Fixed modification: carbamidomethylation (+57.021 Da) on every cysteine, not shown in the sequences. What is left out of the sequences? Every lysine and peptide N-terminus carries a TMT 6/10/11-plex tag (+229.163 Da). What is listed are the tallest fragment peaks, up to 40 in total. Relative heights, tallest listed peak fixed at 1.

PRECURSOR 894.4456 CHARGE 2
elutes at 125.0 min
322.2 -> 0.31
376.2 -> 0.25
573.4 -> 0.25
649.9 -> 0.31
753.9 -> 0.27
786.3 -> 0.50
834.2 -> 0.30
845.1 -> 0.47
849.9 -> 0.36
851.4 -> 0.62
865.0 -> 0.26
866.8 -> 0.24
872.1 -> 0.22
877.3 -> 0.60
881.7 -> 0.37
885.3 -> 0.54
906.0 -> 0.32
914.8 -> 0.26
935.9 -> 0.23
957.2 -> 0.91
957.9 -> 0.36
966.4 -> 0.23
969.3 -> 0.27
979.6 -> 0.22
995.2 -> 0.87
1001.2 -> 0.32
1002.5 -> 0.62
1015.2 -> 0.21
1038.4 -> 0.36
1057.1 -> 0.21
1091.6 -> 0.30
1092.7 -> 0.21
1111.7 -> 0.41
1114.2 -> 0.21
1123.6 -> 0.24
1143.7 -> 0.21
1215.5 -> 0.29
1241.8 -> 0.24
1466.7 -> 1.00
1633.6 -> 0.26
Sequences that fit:
1. MLVISGGDGYEDFR (0.90)
Mass error: +0.2 ppm; Explained intensity: 25%; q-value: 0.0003; Protein match: Rho guanine nucleotide exchange factor 17 (ARHGEF17, Q96PE2); Position in protein: 2024-2037; Species: Homo sapiens; Order taken from the database: M1-V3, I4-S5, G6-D8, G9-D12, F13-R14
Fragment matches: 322.2 is y2, 786.3 is y6, 1015.2 is y9, 1215.5 is y11, 573.4 is b3, 1002.5 is b8, 1466.7 is b12, 885.3 is p-H2O++

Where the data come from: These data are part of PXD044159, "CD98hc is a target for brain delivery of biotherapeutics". Sampled organism(s): Homo sapiens. Brain capillaries lysed in DDM buffer, sonicated, reduced/alkylated, TCA-precipitated, LysC/trypsin digested, TMT 10-plex labelled, pooled, high-pH reversed-phase fractionated into 8 fractions; LC-MS2/MS3 on Orbitrap Fusion. Protein digestion was performed with trypsin. The peptide ions were fragmented by CID; the mass spectrometer was Orbitrap Fusion. Fragments were measured at unit resolution, so match them within 0.5 m/z.